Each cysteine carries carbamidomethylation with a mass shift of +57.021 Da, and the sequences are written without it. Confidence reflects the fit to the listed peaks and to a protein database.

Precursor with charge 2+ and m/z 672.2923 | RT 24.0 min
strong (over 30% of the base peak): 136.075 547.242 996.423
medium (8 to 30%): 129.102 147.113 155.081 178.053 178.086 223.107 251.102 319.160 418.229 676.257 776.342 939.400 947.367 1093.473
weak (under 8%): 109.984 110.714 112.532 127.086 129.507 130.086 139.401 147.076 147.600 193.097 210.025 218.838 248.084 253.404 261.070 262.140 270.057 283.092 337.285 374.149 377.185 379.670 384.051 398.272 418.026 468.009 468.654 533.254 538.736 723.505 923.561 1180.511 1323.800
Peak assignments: 147.113 = y1, 262.140 = y2, 319.160 = y3, 418.229 = y4, 533.254 = y5, 776.342 = y7, 939.400 = y8, 996.423 = y9, 1093.473 = y10, 547.242 = y10^2+, 1180.511 = y11, 251.102 = b2, 129.102 = y1-18, 130.086 = y1-17, 379.670 = y7-18^2+, 538.736 = y10-17^2+, 223.107 = a2, 127.086 = internal-PG-28, 155.081 = internal-PG, 676.257 = internal-PGYNED, 136.075 = imm Y
Likeliest peptide: YSPGYNEDVGDK
Certainty: high
Modified residues: none; Chemical formula: C58H82N14O23; Calculated mass: 1342.5677 Da; Error: +1.7 ppm

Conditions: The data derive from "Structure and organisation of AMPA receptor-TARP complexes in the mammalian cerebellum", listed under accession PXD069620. organism=Sus scrofa domesticus. Experimental condition: material: cerebellar synaptosome AMPA receptor complexes; treatment: GluA4 nanobody (Nb74) pull-down. The proteins had been digested by trypsin. MS/MS on Q Exactive Plus, fragmentation by HCD.